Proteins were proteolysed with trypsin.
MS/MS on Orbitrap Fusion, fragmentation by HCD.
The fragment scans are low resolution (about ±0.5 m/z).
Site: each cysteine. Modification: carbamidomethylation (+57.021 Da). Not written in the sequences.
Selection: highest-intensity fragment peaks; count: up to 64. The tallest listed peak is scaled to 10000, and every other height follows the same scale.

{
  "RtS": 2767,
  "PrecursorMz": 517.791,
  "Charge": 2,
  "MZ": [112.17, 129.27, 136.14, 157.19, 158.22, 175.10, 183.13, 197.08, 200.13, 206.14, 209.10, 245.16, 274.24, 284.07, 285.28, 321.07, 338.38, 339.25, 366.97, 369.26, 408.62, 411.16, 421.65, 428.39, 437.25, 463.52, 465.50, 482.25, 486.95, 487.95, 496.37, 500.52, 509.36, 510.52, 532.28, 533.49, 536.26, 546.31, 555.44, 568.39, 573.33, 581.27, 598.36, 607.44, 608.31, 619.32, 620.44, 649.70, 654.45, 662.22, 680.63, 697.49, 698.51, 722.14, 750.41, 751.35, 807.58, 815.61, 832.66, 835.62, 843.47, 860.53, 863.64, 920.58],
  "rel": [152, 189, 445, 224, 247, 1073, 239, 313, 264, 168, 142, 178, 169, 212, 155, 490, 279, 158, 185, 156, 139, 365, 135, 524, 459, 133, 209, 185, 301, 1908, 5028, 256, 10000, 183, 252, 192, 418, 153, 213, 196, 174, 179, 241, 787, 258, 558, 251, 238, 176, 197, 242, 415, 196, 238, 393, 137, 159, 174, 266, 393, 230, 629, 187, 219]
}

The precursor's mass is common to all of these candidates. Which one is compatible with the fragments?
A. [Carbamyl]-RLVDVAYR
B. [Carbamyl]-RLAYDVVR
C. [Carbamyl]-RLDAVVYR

C, namely [Carbamyl]-RLDAVVYR. Matched b and y ions stand at 7 for A, 8 for B and 12 for C.

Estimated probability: 85%
Identified fragments: 136.14 is imm Y, 157.19 is y1-H2O, 158.22 is y1-NH3, 175.10 is y1, 200.13 is b1, 338.38 is y2, 411.16 is b3-NH3, 428.39 is b3, 437.25 is y3, 536.26 is y4, 598.36 is b5, 607.44 is y5, 608.31 is y5+i, 697.49 is b6, 698.51 is b6+i, 835.62 is y7, 843.47 is b7-NH3, 860.53 is b7